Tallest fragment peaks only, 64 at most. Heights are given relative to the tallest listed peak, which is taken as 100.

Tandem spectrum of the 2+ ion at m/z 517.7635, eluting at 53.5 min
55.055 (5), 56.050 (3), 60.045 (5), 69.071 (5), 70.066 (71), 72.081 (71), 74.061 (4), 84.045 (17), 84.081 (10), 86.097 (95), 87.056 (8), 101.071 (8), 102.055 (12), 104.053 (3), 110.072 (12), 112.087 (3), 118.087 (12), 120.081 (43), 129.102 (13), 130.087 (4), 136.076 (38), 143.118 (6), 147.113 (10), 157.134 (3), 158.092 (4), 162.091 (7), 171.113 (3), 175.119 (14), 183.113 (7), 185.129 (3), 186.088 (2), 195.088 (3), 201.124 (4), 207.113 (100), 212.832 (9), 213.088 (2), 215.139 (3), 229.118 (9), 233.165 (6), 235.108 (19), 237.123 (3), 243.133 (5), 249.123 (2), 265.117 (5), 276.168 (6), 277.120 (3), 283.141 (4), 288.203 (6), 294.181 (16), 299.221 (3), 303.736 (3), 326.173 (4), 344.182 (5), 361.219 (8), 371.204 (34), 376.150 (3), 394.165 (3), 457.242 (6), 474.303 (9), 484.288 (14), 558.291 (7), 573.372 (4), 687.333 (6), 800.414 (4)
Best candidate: SFIETYFK
Posterior probability: 99%
Not ruled out: none in contention
Mods: none
Formula: C51H71N9O14
Explained intensity: 54%
Organism: Fructobacillus tropaeoli
Neutral mass: 1033.512 Da
Marked peaks:
mz,ion
147.113,y1
294.181,y2
457.242,y3
558.291,y4
687.333,y5
800.414,y6
235.108,b2
129.102,y1-H2O
130.087,y1-NH3
276.168,y2-H2O
60.045,a1
207.113,a2
215.139,int(IE-CO)
237.123,int(TY-CO)
243.133,int(IE)
265.117,int(TY)
326.173,int(IET-H2O)
344.182,int(IET)
74.061,imm T
84.045,imm E-H2O
84.081,imm K-NH3
86.097,imm L/I
102.055,imm E
120.081,imm F
136.076,imm Y

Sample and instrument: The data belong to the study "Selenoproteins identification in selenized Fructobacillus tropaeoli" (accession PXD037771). Sampled organism(s): Fructobacillus tropaeoli. Cell-free extract separated by SEC (Superdex 200) with ICP-MS detection of Se; main peak collected, reduced (DTT), alkylated (iodoacetamide), trypsin digested on filter; nanoLC C18 90 min gradient, Q Exactive HF MS/MS. The sample: strain: CRL 2034; material: cell-free extract; medium: MRSf; time: 24 h growth; extract: size-exclusion chromatography selenium peak fraction, trypsin digest. Protein digestion was performed with trypsin. Data were collected with HCD fragmentation on Q Exactive HF.